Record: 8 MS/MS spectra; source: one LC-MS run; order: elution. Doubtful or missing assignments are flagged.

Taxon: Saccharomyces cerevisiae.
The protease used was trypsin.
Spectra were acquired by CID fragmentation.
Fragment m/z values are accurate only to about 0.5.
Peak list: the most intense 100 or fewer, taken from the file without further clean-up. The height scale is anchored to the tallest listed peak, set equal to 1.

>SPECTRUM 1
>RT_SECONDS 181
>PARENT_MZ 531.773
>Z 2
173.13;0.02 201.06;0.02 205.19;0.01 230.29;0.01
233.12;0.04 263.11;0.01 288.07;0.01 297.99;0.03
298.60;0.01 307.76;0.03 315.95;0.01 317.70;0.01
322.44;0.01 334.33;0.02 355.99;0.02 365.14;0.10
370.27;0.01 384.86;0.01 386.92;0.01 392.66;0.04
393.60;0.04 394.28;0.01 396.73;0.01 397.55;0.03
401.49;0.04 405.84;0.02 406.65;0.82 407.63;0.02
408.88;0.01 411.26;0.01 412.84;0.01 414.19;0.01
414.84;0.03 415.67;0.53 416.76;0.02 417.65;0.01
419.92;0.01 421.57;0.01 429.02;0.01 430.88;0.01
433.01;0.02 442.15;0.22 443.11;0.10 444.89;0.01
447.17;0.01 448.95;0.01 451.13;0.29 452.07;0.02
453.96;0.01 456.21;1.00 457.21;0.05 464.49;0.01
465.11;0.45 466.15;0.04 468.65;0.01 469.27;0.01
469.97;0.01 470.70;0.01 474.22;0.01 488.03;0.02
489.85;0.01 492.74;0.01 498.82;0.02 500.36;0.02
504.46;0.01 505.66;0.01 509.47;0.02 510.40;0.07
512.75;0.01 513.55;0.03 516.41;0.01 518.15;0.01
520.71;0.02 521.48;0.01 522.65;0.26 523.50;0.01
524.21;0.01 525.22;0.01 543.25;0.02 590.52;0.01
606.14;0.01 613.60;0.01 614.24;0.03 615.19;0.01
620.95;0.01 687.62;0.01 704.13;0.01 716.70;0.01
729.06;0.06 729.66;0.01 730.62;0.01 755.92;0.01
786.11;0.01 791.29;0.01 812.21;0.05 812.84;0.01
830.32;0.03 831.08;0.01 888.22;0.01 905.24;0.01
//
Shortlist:
- (itraq8)-HTADTVD (0.75)
Explained peaks: 233.12 -> y2, 365.14 -> b4(2+), 406.65 -> b5-H2O(2+), 415.67 -> b5(2+), 442.15 -> b1, 456.21 -> b6-H2O(2+), 465.11 -> b6(2+), 522.65 -> precursor-H2O(2+), 543.25 -> b2, 614.24 -> b3, 615.19 -> b3 M+1, 830.32 -> b5

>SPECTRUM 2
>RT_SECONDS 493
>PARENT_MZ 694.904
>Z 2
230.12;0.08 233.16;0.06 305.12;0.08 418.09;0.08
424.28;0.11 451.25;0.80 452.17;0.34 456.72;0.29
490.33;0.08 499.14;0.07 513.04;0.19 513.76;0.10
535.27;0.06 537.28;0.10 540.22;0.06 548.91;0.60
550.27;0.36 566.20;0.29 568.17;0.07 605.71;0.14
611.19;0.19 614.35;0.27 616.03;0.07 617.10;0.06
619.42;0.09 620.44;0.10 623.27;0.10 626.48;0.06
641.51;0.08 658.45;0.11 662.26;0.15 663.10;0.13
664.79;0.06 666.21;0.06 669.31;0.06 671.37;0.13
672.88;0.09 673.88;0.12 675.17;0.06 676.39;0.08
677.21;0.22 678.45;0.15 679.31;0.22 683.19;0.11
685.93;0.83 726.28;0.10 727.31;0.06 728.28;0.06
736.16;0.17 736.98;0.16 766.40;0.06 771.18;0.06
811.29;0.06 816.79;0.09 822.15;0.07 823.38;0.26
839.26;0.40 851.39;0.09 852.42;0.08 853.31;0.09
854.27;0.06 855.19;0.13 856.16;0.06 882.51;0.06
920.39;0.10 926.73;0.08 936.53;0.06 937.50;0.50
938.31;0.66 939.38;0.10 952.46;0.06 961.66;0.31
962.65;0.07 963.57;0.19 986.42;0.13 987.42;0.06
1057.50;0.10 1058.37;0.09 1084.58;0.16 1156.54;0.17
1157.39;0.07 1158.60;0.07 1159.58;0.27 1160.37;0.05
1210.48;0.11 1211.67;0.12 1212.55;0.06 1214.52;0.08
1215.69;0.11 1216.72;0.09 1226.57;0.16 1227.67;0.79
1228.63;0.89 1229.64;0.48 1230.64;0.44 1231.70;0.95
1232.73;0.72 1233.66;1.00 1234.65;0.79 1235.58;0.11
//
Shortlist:
- (itraq8)-FNGSEVK(itraq8) (0.85)
Explained peaks: 424.28 -> a1, 451.25 -> y1, 550.27 -> y2, 566.20 -> b2, 623.27 -> b3, 662.26 -> y3-NH3, 679.31 -> y3, 685.93 -> precursor-H2O(2+), 766.40 -> y4, 811.29 -> a5, 823.38 -> y5, 839.26 -> b5, 920.39 -> b6-H2O or y6-NH3, 937.50 -> y6, 938.31 -> b6, 939.38 -> b6 M+1

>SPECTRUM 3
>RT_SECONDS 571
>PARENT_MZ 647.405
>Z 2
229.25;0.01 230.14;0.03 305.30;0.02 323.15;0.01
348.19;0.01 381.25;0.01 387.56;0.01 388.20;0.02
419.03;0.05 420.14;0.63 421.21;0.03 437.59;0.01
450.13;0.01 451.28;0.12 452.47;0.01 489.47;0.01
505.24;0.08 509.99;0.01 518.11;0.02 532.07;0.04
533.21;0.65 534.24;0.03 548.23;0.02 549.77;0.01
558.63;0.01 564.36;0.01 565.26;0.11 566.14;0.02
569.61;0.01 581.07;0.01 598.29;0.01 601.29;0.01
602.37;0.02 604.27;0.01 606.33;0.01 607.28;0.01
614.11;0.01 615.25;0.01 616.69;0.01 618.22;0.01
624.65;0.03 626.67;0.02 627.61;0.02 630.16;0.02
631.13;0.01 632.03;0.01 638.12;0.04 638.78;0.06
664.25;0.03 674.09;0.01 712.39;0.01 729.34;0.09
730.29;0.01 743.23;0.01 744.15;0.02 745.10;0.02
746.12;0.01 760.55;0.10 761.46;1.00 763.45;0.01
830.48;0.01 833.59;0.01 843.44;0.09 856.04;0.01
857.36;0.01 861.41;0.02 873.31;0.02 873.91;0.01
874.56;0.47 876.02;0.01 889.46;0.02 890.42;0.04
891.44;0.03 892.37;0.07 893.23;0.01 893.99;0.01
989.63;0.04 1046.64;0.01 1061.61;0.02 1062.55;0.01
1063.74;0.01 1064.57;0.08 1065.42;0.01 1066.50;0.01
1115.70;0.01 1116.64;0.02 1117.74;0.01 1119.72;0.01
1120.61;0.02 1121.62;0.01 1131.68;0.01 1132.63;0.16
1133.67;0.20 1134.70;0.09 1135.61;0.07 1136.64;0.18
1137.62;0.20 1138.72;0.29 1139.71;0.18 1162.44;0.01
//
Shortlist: no reliable match

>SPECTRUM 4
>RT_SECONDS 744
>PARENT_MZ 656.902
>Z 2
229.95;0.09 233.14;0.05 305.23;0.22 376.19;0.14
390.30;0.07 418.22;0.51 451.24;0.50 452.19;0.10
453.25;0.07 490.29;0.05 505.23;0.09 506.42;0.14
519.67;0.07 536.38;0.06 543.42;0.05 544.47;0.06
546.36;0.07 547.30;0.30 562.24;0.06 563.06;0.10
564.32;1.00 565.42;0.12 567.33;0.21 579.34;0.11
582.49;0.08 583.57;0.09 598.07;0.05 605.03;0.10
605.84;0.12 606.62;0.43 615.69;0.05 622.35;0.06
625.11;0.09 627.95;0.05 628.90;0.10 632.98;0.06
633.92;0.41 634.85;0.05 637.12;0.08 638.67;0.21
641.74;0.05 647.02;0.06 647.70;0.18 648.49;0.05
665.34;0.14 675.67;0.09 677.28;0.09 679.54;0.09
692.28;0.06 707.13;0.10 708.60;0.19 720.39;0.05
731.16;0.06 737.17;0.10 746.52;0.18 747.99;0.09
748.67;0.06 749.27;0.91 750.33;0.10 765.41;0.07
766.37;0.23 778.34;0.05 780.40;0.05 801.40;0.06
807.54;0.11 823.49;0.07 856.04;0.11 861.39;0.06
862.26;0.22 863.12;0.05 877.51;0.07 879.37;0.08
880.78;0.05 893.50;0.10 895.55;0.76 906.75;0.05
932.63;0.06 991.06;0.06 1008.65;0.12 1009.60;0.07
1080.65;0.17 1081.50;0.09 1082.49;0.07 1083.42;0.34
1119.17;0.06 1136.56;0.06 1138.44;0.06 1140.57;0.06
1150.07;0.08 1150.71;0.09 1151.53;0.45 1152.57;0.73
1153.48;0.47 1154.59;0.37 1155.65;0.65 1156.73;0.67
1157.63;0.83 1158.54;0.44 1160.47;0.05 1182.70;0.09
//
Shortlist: unidentified

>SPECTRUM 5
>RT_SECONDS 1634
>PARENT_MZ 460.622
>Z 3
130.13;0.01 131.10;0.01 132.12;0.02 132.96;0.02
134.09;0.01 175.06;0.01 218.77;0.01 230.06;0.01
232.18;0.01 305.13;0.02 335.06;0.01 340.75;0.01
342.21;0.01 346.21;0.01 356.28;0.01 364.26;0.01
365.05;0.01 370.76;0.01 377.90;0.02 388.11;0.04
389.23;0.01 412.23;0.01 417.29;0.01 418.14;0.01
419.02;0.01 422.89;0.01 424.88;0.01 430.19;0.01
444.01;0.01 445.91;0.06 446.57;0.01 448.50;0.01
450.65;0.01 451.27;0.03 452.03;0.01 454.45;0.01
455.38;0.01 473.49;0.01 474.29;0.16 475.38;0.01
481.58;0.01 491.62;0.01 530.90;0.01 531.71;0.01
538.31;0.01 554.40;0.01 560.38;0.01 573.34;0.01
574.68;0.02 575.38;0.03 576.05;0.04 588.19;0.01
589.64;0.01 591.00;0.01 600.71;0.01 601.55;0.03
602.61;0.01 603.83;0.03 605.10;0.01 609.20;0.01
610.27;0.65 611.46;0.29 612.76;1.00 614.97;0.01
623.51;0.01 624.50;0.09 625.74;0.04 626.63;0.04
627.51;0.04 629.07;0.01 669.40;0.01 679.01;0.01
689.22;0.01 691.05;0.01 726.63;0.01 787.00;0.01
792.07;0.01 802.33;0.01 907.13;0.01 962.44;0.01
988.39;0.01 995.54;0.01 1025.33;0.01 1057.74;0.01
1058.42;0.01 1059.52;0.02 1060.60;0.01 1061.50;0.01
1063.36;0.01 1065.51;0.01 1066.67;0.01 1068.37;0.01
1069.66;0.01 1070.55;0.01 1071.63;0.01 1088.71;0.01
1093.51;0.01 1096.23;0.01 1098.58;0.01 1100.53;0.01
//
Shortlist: no reliable match

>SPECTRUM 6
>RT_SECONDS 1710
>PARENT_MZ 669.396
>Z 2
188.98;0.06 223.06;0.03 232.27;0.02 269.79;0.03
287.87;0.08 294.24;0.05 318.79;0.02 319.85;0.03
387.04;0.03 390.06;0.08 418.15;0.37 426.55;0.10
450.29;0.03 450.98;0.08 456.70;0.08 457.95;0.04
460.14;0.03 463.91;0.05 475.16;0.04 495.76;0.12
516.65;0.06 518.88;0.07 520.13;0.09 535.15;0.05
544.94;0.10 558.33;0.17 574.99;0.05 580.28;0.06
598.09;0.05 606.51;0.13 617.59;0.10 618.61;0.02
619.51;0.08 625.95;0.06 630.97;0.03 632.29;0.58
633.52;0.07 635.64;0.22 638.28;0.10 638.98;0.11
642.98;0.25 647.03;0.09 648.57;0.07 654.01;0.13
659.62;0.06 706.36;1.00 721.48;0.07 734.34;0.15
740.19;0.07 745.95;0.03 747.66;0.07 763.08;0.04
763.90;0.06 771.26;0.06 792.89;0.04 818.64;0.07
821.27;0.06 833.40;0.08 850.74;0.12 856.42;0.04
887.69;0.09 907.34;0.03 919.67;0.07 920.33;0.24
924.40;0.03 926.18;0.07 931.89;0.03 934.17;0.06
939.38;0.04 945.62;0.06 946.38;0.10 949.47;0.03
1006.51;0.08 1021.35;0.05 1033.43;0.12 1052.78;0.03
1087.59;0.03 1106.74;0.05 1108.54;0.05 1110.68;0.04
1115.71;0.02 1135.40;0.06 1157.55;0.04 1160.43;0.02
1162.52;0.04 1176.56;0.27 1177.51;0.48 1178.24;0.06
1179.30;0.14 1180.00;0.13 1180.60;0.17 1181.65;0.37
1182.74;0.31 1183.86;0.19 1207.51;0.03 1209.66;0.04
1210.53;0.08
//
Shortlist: no reliable match

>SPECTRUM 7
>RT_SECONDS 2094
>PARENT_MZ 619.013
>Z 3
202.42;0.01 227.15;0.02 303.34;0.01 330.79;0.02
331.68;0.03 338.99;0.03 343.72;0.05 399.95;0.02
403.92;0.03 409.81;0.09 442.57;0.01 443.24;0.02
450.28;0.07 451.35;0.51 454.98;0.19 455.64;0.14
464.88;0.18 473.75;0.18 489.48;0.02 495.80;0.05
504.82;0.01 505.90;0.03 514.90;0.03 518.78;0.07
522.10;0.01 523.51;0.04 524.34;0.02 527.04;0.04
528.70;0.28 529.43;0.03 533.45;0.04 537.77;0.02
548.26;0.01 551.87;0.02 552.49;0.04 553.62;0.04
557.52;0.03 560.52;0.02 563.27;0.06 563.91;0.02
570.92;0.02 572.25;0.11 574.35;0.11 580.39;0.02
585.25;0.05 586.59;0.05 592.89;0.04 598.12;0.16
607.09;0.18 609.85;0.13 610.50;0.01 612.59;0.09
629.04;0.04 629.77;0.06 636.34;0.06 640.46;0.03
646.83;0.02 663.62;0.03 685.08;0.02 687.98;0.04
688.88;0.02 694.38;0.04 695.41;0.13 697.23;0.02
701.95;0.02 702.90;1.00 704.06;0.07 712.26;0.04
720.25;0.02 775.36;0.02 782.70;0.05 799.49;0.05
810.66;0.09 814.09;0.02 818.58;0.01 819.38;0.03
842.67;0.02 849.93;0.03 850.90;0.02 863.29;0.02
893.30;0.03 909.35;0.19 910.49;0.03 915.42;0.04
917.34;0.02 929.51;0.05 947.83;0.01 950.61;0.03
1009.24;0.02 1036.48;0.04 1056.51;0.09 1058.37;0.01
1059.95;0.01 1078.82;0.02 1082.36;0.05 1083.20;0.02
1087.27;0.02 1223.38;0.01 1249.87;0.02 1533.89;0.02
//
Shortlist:
- (itraq8)-INDYVFSNFK(itraq8) (0.95)
Explained peaks: 451.35 -> y1, 454.98 -> b5(2+), 464.88 -> y5-H2O(2+), 473.75 -> y5(2+), 523.51 -> y6(2+), 528.70 -> b6(2+), 572.25 -> b7(2+), 598.12 -> y2, 695.41 -> y3-NH3, 702.90 -> b9(2+), 712.26 -> y3, 799.49 -> y4, 810.66 -> b4, 909.35 -> b5, 910.49 -> b5 M+1, 1056.51 -> b6

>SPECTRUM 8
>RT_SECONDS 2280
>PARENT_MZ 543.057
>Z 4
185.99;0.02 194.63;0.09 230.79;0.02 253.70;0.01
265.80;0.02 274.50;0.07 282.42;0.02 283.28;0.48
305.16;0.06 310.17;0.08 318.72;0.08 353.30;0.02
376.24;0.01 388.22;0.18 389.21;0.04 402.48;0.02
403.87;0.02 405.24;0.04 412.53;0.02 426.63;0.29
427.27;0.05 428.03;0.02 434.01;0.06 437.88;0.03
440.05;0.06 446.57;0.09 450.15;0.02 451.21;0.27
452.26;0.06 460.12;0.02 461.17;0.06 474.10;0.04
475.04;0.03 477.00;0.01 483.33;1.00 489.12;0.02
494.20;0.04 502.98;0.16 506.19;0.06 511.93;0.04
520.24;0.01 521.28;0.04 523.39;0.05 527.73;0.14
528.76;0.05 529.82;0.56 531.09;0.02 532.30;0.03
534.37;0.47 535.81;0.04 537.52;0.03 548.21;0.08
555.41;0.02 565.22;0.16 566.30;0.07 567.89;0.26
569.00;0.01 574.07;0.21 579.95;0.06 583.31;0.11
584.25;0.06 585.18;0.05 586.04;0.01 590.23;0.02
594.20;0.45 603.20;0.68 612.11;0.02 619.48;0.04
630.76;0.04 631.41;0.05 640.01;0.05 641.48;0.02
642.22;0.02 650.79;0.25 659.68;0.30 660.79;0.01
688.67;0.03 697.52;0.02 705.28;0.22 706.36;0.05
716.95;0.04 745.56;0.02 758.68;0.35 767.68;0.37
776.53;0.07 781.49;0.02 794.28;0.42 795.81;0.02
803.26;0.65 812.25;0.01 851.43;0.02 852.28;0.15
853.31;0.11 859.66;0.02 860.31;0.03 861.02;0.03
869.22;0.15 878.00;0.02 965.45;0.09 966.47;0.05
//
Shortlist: none found